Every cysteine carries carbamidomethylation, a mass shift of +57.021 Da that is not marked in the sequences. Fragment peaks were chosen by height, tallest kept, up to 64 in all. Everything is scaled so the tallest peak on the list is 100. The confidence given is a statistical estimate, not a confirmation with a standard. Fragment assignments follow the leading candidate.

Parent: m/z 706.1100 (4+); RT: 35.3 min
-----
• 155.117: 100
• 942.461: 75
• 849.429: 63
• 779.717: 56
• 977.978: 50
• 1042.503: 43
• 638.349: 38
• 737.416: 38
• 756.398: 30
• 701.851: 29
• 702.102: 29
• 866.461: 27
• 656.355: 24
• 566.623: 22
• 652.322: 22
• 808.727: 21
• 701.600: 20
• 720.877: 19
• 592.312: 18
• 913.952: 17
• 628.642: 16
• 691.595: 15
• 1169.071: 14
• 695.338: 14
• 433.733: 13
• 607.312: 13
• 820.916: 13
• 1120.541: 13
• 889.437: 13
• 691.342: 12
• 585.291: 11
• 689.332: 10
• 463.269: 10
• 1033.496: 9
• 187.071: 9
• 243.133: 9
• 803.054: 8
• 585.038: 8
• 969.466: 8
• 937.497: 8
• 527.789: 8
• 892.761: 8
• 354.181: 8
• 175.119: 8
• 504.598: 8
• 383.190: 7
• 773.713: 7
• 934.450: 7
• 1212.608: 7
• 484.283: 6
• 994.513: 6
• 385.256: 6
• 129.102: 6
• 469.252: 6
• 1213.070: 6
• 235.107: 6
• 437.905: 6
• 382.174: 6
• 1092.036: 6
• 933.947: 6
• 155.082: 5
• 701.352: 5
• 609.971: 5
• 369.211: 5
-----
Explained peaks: int PG (155.082) | y1 (175.119) | int GE (187.071) | int LE (243.133) | int PGVE (383.190) | y3 (385.256) | y12+++ (437.905) | y9++ (463.269) | y14+++ (504.598) | y10++ (527.789) | y16+++ (566.623) | y11++ (592.312) | y18+++ (628.642) | y19+++ (652.322) | y12++ (656.355) | y20+++ (695.338) | precursor-H2O++++ (701.600) | precursor-NH3++++ (701.851) | precursor-NH3++++ iso1 (702.102) | y13++ (720.877) | y14++ (756.398) | y23+++ (779.717) | y24+++ (808.727) | y15++ (820.916) | y16++ (849.429) | y26+++ (889.437) | y17++ (913.952) | y18-NH3++ (933.947) | y18-NH3++ iso1 (934.450) | y18++ (942.461) | y19-NH3++ (969.466) | y19++ (977.978) | y20-H2O++ (1033.496) | y20++ (1042.503) | y21++ (1092.036) | y22++ (1120.541) | y23++ (1169.071)
Proposed peptides:
#1 [Acetyl]-LLESPGVEAGEGEAEKEEAGAQGRPLR: 0.90
Modified residues: acetylation on the N-terminus | Precursor mass error: +7.8 ppm | Order not fixed by the main ion series: L2-E3, A19-R24, P25-L26

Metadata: The sample material stems from Homo sapiens. Enzyme: trypsin. How were the ions fragmented? By HCD.